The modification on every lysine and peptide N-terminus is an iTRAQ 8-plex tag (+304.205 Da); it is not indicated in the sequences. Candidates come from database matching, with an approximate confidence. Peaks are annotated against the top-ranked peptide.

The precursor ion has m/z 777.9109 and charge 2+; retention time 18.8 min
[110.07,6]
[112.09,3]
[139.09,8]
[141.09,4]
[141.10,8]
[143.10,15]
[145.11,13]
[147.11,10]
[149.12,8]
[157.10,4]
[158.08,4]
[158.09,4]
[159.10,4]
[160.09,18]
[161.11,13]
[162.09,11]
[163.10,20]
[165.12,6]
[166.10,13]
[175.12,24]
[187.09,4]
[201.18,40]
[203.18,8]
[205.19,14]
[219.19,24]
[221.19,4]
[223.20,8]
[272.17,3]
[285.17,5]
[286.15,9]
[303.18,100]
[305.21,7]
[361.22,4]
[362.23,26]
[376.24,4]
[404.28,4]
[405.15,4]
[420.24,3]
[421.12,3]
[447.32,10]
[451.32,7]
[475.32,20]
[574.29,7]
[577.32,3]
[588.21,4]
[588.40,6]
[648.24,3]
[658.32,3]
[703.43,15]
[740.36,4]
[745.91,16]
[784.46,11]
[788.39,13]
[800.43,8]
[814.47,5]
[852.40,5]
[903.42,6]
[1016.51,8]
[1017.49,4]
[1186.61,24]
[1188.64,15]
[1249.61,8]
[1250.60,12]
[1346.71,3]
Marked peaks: y1 = 175.12 | y2 = 303.18 | y7 = 852.40 | b1 = 362.23 | b2 = 475.32 | b3 = 588.40 | b4 = 703.43 | y1-17 = 158.09 | y2-18 = 285.17 | y2-17 = 286.15 | y7-64 = 788.39 | y8-64 = 903.42 | y9-64 = 1016.51 | b9-64 = 1188.64 | a2 = 447.32 | parent-64(2+) = 745.91 | imm. R-17 = 112.09 | intact tag = 305.21
Possible sequences:
1) GIIDSTM(+15.99)VDQR (confidence 99%)
PTMs: oxidation on M7; Precursor error: +3.0 ppm; Bonds covered: 6 of 10

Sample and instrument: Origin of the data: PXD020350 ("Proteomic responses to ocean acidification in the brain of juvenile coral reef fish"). Sample organism: Acanthochromis polyacanthus. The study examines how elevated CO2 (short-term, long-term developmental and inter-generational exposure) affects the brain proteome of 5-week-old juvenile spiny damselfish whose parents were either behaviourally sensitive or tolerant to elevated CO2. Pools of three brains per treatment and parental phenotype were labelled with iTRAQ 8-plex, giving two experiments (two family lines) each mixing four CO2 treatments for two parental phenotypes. Sample details: material: whole brain; time: juvenile, 5 weeks old; extract: protein, tryptic peptides, SCX fractionated; mixed channels: control and elevated CO2 (short-term, long-term, inter-generational) for sensitive and tolerant parental phenotypes. Proteolysis was carried out with trypsin. Instrument | Q Exactive HF.